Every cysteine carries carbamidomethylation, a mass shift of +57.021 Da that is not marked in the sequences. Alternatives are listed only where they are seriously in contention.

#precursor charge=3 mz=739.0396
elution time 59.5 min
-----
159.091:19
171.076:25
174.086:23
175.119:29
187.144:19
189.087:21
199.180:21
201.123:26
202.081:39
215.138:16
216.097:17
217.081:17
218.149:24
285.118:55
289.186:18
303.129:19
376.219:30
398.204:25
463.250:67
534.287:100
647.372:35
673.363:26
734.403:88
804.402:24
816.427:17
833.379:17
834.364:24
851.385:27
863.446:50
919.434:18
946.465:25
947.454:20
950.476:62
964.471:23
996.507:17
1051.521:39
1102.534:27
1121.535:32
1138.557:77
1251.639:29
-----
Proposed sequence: NSTLSQYGILSTSESIASSAAK
Confidence: high
Modified residues: none | Monoisotopic mass: 2214.1016 Da | Intensity explained: 83% | Backbone bonds with an ion: 15 of 21 | Organism: Phaeodactylum tricornutum
Annotation:
| m/z | ion |
|---|---|
| 534.287 | y6 |
| 734.403 | y8 |
| 1138.557 | y12 |
| 463.250 | y5 |
| 950.476 | y10 |
| 285.118 | b3-H2O |
| 863.446 | y9 |
| 1051.521 | y11 |
| 202.081 | b2 |
| 647.372 | y7 |
| 1121.535 | y12-NH3 |
| 376.219 | y4 |
| 1251.639 | y13 |
| 851.385 | b8 |
| 201.123 | y2-NH3 |
| 946.465 | b9-H2O |
| 171.076 | int ST-H2O |
| 398.204 | b4-H2O |
| 834.364 | b8-NH3 |
| 218.149 | y2 |
| 174.086 | a2 |
| 964.471 | b9 |
| 189.087 | int ST |
| 187.144 | int TL-CO |
| 303.129 | b3 |
| 289.186 | y3 |
| 217.081 | int SE |
| 216.097 | int SQ |
| 833.379 | b8-H2O |
| 215.138 | int TL |

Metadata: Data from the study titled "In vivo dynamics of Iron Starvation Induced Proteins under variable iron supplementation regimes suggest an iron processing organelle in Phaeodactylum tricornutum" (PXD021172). Sample source (organism): Phaeodactylum tricornutum. Recorded for this sample: material: cells. Digested with trypsin. Instrument of acquisition: Q Exactive Plus.